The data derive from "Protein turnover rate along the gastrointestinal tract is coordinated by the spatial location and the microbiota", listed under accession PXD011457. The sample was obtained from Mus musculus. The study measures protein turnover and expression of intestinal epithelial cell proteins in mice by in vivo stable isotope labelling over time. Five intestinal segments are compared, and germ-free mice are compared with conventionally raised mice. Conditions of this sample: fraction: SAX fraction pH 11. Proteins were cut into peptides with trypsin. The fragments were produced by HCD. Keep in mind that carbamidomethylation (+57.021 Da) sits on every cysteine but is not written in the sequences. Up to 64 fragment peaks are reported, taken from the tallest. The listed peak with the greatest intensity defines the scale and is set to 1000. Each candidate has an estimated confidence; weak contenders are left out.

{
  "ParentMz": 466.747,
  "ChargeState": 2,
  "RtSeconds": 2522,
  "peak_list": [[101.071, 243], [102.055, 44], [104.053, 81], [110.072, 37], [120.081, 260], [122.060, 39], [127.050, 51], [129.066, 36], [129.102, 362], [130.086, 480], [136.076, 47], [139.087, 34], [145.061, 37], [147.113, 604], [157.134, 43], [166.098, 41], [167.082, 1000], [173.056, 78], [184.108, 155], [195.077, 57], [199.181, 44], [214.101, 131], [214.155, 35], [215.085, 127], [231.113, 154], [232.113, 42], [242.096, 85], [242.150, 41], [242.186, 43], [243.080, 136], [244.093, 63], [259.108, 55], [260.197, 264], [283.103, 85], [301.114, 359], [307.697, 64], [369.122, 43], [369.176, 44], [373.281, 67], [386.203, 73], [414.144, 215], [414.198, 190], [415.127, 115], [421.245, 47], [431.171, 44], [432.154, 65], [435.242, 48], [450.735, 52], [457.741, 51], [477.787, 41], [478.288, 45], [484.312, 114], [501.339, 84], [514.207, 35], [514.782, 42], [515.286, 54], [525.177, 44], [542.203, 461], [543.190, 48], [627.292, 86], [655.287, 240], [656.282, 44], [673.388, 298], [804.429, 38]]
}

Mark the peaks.
147.113 y1 | 260.197 y2 | 373.281 y3 | 501.339 y4 | 673.388 y6 | 804.429 y7 | 432.154 b4 | 129.102 y1-H2O | 130.086 y1-NH3 | 242.186 y2-H2O | 484.312 y4-NH3 | 242.096 b2-H2O | 243.080 b2-NH3 | 414.144 b4-H2O | 415.127 b4-NH3 | 542.203 b5-H2O | 543.190 b5-NH3 | 655.287 b6-H2O | 101.071 a1 | 232.113 a2 | 457.741 parent-H2O++ | 145.061 int. GD-CO | 173.056 int. GD | 214.155 int. QL-CO | 242.150 int. QL | 244.093 int. DQ | 301.114 int. GDQ | 414.198 int. GDQL | 104.053 immonium M

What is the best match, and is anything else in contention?
QMGDQLIK [near certain]

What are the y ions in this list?
y1, y2, y3, y4, y6 and y7.

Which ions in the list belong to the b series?
b4.